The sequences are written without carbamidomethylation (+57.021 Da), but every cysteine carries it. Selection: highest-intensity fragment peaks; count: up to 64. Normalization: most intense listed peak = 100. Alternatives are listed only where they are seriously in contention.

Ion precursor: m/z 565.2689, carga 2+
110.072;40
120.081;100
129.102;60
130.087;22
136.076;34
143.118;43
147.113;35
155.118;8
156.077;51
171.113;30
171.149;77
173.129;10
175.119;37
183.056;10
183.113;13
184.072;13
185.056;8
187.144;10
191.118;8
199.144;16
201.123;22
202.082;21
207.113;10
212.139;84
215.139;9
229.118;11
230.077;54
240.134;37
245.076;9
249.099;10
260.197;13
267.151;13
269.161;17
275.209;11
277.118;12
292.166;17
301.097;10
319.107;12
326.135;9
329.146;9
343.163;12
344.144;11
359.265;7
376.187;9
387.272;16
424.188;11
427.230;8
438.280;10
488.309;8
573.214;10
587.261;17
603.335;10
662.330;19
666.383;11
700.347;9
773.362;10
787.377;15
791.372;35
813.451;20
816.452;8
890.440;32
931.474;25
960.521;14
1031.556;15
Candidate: NDLSICGTLH
Probability: 99%
Chemical formula: C46H76N14O17S; Calculated mass: 1128.5234 Da; Mass error: -0.1 ppm; Matched intensity: 18%; Bond coverage: 7 of 9; Neutral mass: 1128.523 Da; Cleavage: one end was not made by the enzyme
Identified fragments: 230.08 -> b2, 156.08 -> y1, 110.07 -> immonium H, 202.08 -> a2, 269.16 -> y2, 587.26 -> y5, 787.38 -> y7, 343.16 -> b3, 326.14 -> b3-NH3, 700.35 -> y6, 427.23 -> y4

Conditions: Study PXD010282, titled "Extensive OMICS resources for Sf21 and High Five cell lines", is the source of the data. Organisms in this study: Spodoptera frugiperda and Trichoplusia ni. Experimental condition: strain: Sf21; material: cells; extract: tryptic peptides, high pH reversed-phase prefractionated; method: MaxQuant Andromeda peak list, HCD FTMS. Peptides were produced with trypsin as the protease. Processing: isotope clusters collapsed and converted to charge 1; other peaks left as measured.